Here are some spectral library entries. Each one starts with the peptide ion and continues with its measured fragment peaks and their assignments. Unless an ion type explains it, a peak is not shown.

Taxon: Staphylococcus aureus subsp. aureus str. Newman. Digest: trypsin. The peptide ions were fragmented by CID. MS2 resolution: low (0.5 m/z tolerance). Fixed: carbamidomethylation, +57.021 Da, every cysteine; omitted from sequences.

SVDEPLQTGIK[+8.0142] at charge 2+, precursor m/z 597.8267
- 187.1 4 <b2>
- 302.2 8 <b3>
- 382.7 12 <y7(2+)>
- 403.2 4 <a4>
- 413.2 5 <b4-H2O>
- 426.3 7 <y4>
- 431.2 19 <b4>
- 504.8 15 <y9(2+)>
- 588.7 22 <precursor-H2O(2+)>
- 641.5 3 <b6>
- 667.6 3 <y6>
- 764.5 100 <y7>
- 769.4 7 <b7>
- 870.6 3 <b8>
- 893.7 17 <y8>
- 927.5 3 <b9>
- 1008.6 84 <y9>
- 1022.7 3 <b10-H2O>
- 1040.6 8 <b10>
Estimated probability: 0.99